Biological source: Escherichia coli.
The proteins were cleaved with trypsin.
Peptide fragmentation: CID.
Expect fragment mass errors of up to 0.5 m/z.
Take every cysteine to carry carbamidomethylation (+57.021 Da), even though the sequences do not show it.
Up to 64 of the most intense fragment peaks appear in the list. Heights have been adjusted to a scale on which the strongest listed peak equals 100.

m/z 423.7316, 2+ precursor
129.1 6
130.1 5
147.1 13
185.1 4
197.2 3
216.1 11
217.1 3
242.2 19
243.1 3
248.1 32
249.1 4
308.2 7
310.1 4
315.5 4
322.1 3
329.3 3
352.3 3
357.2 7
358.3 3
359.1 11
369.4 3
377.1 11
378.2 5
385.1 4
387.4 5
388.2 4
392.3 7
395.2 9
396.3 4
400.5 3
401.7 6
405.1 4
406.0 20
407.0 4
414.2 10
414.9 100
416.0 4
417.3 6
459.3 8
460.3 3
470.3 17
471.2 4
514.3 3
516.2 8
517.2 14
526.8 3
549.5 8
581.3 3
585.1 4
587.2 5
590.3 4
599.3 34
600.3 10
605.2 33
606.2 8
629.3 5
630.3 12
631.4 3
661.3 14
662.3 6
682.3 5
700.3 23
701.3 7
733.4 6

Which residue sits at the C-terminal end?
Glutamine, i.e. Q.

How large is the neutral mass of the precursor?
A neutral mass of 845.449 Da follows from (m/z − 1.00728) × 2.

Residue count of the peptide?
Peptide length = 7 residues.

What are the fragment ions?
147.1 y1 +Q, 248.1 y2 +T, 377.1 y3 +E, 605.2 y5 +DL, 733.4 y6 +K, 242.2 b2 +LK, 357.2 b3 +D, 470.3 b4 +L, 599.3 b5 +E, 700.3 b6 +T, 359.1 y3-H2O, 587.2 y5-H2O, 581.3 b5-H2O, 682.3 b6-H2O, 329.3 a3, 414.9 prec-H2O(2+), 471.2 b4+i, 600.3 b5+i, 606.2 y5+i, 701.3 b6+i

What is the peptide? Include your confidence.
LKDLETQ (very strong)

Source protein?
Small ribosomal subunit protein uS2 (rpsB, P0A7V2), residues 114 to 120.